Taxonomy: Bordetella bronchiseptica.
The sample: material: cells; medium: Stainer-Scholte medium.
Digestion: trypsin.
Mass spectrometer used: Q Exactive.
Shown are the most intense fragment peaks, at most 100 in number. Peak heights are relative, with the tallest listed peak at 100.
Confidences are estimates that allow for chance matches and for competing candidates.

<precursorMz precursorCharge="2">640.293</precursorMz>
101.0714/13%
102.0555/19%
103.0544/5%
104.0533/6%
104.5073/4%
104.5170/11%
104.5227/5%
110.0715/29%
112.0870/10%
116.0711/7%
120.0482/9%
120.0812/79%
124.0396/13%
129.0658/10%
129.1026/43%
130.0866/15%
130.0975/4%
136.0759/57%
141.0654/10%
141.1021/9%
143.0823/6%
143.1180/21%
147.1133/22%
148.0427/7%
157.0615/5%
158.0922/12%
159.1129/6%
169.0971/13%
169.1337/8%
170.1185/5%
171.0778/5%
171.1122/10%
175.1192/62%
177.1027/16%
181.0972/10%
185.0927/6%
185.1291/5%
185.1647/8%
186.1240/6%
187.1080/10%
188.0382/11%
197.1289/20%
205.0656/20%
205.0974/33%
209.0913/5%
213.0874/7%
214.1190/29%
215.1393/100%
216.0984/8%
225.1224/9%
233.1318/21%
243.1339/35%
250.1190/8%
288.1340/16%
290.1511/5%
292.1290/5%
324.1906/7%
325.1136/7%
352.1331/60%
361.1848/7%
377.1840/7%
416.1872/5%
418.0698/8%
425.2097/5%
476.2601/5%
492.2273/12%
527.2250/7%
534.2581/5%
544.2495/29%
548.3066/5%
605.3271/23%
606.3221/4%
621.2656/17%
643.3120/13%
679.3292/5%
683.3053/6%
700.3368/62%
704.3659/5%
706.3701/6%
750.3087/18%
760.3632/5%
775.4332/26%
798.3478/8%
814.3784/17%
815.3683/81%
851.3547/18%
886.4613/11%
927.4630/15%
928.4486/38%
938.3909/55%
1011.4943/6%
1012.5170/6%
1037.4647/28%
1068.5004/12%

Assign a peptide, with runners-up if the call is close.
EIVSTEEMADR
Chance of being right: 99%

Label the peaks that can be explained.
102.0555 a1; 104.0533 Imm-M; 112.0870 Imm-R-NH3; 158.0922 y1-NH3; 175.1192 y1; 215.1393 a2; 225.1224 b2-H2O; 243.1339 b2; 290.1511 y2; 324.1906 b3-H2O; 361.1848 y3; 492.2273 y4; 621.2656 y5; 750.3087 y6; 851.3547 y7; 938.3909 y8; 1037.4647 y9

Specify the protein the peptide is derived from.
2-methylisocitrate lyase (prpB, A0ABR4RKH4), residues 131 to 141.